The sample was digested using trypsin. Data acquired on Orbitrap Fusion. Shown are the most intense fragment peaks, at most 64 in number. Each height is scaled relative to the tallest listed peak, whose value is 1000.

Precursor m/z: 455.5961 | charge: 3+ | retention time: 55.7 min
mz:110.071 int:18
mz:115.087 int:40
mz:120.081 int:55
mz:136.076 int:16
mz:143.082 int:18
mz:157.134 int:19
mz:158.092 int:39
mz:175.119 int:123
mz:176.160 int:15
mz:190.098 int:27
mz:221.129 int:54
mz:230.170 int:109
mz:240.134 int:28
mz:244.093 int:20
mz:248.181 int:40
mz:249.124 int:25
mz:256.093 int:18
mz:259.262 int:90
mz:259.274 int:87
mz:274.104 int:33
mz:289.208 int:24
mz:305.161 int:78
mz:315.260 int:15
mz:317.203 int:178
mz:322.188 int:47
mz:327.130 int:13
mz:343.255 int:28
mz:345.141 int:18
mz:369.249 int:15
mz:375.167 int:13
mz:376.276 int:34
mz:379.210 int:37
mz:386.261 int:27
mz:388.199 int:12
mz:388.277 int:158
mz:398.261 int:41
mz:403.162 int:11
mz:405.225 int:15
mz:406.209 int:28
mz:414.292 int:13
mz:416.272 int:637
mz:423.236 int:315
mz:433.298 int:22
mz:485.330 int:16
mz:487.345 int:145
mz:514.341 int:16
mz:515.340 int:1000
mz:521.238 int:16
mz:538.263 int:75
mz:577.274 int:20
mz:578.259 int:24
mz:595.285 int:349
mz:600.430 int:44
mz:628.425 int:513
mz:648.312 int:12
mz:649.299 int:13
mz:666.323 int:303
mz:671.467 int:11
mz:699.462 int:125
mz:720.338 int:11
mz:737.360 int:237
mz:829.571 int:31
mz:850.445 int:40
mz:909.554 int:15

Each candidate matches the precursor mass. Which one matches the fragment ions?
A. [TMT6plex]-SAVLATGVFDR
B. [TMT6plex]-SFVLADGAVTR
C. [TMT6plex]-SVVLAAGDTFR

The peptide is [TMT6plex]-SVVLAAGDTFR (C). Per candidate, the matched b and y ions number 2 for A, 2 for B and 13 for C.

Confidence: very strong
Annotated peaks: 175.119 = y1, 322.188 = y2, 423.236 = y3, 538.263 = y4, 595.285 = y5, 666.323 = y6, 737.360 = y7, 850.445 = y8, 317.203 = b1, 416.272 = b2, 515.340 = b3, 628.425 = b4, 699.462 = b5, 158.092 = y1-NH3, 305.161 = y2-NH3, 405.225 = y3-H2O, 406.209 = y3-NH3, 521.238 = y4-NH3, 577.274 = y5-H2O, 578.259 = y5-NH3, 648.312 = y6-H2O, 649.299 = y6-NH3, 720.338 = y7-NH3, 398.261 = b2-H2O, 289.208 = a1, 388.277 = a2, 487.345 = a3, 600.430 = a4, 671.467 = a5, 115.087 = int. AA-CO, 143.082 = int. AA, 221.129 = int. TF-CO, 244.093 = int. AGD, 249.124 = int. TF, 256.093 = int. GDT-H2O, 274.104 = int. GDT, 345.141 = int. AGDT, 120.081 = F immonium, 230.170 = intact tag